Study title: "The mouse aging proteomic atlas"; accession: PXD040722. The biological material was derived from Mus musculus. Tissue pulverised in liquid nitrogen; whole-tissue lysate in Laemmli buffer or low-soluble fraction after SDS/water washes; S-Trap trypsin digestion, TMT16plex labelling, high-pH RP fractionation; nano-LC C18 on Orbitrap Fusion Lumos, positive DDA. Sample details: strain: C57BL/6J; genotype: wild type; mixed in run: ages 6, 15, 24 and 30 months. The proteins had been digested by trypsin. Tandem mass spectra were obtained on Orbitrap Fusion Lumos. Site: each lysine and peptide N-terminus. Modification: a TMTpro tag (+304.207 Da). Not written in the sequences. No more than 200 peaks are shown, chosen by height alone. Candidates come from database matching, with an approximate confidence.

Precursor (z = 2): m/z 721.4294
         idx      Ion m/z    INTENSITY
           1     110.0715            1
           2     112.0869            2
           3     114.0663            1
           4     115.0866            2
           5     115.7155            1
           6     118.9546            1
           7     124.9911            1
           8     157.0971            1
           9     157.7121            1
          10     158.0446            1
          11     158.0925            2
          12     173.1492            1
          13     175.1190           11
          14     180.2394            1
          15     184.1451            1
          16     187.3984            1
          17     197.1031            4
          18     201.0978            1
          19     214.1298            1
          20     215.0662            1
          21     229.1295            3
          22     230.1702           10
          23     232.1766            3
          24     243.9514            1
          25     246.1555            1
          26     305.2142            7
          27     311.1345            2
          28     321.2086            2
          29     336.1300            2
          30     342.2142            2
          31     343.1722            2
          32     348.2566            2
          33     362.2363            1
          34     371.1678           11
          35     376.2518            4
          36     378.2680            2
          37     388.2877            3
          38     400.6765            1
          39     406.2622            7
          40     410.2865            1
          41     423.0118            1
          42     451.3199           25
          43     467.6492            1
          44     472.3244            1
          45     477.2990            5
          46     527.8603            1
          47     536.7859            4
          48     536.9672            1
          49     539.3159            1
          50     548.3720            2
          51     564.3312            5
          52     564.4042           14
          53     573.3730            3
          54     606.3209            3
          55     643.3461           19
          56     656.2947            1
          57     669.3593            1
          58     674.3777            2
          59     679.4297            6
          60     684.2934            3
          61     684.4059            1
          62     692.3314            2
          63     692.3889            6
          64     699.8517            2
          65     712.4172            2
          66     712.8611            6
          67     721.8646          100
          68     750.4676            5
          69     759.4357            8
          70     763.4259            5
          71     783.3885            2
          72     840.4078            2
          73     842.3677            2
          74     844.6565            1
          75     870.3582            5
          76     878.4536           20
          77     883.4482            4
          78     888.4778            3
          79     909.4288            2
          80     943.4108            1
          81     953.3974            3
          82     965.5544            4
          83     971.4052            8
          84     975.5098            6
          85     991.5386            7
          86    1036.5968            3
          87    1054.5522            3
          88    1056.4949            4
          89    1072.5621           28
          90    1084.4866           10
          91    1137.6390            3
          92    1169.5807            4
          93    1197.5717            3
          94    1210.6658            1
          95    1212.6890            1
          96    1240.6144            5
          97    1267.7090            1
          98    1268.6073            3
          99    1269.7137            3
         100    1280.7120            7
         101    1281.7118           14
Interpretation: TASQADIK [99%]
PTMs: only the fixed ones
Molecular formula: C50[13C]14H110N12[15N]4O20
Monoisotopic mass: 1440.8433 Da
Precursor error: +0.6 ppm
Share of listed intensity explained: 25%
Backbone bonds with an ion: 7 of 7
Species: Mus musculus
Neutral mass: 1440.844 Da
Assignments:
  451.3199 y1
  878.4536 b6
  564.4042 y2
  305.2142 tag ion
  406.2622 b1
  991.5386 b7
  692.3889 b4
  679.4297 y3
  564.3312 b3
  477.2990 b2
  750.4676 y4
  763.4259 b5
  965.5544 y6
  1036.5968 y7
  378.2680 a1
  674.3777 b4-H2O
  712.4172 precursor-H2O++